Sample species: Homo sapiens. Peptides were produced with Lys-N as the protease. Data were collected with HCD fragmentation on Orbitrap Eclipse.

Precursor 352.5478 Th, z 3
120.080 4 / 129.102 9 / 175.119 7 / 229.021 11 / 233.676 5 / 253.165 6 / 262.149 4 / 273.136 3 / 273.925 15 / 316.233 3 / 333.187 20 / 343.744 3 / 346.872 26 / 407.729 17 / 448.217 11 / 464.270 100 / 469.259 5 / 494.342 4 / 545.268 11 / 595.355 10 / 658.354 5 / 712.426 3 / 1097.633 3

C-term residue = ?
Arginine, written R.

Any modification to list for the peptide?
Nope.

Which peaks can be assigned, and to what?
y1 +R = 175.119; y2 +S = 262.149; y3 +A = 333.187; y4 +D = 448.217; y5 +P = 545.268; y5++ = 273.136; y6 +L = 658.354; y7++ +R = 407.729; y8++ +L = 464.270; b4-NH3 = 494.342; parent-NH3+++ = 346.872

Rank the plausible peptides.
KLRLPDASR
Confidence: 0.99

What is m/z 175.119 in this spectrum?
m/z 175.119 corresponds to y1, i.e. the last residue (R), charge 1+.

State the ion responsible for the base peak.
The ion y8++ accounts for m/z 464.270: the last 8 residues (LRLPDASR), charge 2+.

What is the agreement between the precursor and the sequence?
That is an error of -3.0 ppm, since the calculated m/z is 352.5489.

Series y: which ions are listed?
y1, y2, y3, y4, y5, y6, y7 and y8.